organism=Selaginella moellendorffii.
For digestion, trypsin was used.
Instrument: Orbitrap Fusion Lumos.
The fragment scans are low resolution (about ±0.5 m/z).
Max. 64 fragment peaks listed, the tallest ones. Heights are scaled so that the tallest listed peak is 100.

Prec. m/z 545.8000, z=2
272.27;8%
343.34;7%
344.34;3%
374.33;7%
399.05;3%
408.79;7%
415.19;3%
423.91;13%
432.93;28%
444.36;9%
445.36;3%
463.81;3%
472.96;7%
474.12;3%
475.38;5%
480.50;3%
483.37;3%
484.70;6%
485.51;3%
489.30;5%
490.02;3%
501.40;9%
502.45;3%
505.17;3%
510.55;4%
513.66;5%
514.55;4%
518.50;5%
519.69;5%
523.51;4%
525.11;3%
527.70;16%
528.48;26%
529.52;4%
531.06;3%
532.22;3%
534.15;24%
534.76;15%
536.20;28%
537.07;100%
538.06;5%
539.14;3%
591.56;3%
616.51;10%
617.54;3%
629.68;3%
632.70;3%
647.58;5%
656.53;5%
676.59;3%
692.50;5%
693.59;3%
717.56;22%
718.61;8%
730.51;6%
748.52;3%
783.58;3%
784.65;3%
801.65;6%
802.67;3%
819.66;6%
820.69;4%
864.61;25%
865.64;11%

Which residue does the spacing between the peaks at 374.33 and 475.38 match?
Peak-to-peak difference 101.05; matches threonine (T), residue mass 101.05.

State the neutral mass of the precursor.
Neutral mass = 2 × (m/z − 1.00728) = 1089.585 Da.

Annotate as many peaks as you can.
y2 = 272.27, y3 = 343.34, y4 = 444.36, y6 = 616.51, y7 = 717.56, y8 = 864.61, y8(2+) = 432.93, b3 = 374.33, b4 = 475.38, b6 = 647.58, b7 = 748.52, b8 = 819.66, y8-18(2+) = 423.91, b7-18 = 730.51, b8-18 = 801.65, b5-18 or y5-17 = 528.48, prec-18(2+) = 537.07, y4+i = 445.36, y6+i = 617.54, y7+i = 718.61, b8-18+i = 802.67, y8+i = 865.64

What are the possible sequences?
1. LLM(+15.99)TATTAPR [0.99]